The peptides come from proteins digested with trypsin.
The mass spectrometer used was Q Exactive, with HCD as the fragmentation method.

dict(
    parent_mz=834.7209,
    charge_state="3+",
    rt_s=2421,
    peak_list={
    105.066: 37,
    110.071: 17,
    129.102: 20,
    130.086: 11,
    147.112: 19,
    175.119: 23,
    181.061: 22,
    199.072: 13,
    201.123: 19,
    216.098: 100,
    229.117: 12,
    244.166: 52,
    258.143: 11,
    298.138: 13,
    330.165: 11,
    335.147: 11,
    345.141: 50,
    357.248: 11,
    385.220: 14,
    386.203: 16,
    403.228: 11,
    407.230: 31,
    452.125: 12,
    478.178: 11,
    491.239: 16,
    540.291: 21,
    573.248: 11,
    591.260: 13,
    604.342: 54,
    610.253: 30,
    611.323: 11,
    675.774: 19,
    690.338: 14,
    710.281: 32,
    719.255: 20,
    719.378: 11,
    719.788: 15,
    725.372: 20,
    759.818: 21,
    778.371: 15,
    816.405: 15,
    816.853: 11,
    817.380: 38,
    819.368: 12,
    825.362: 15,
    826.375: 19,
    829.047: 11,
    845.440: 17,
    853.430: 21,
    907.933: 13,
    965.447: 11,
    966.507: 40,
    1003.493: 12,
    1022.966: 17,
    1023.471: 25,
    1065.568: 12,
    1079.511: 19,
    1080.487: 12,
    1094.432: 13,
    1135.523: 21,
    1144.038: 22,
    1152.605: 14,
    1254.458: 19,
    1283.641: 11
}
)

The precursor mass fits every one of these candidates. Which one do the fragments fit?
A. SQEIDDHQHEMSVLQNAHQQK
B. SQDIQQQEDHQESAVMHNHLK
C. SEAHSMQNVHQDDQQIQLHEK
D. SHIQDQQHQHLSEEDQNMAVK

SQEIDDHQHEMSVLQNAHQQK, listed as A. b and y ions with a match: 21 for A, 3 for B, 1 for C and 1 for D.

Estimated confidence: 99%
Fragment matches:
- 110.071: immonium H
- 129.102: y1-H2O
- 130.086: y1-NH3
- 147.112: y1
- 199.072: b2-NH3
- 201.123: internal ID-CO
- 216.098: b2
- 229.117: internal ID
- 258.143: y2-NH3
- 345.141: b3
- 385.220: y3-H2O
- 386.203: y3-NH3
- 403.228: y3
- 540.291: y4
- 573.248: b5
- 610.253: b10^2+
- 611.323: y5
- 675.774: b11^2+
- 710.281: b12-H2O^2+
- 725.372: y6
- 759.818: b13-H2O^2+
- 816.853: b14-NH3^2+
- 825.362: b14^2+
- 829.047: precursor-NH3^3+
- 853.430: y7
- 907.933: y15^2+
- 965.447: y16^2+
- 966.507: y8
- 1022.966: y17^2+
- 1023.471: y17^2+ 13C
- 1065.568: y9
- 1079.511: y18^2+
- 1135.523: y19-NH3^2+
- 1144.038: y19^2+
- 1152.605: y10
- 1283.641: y11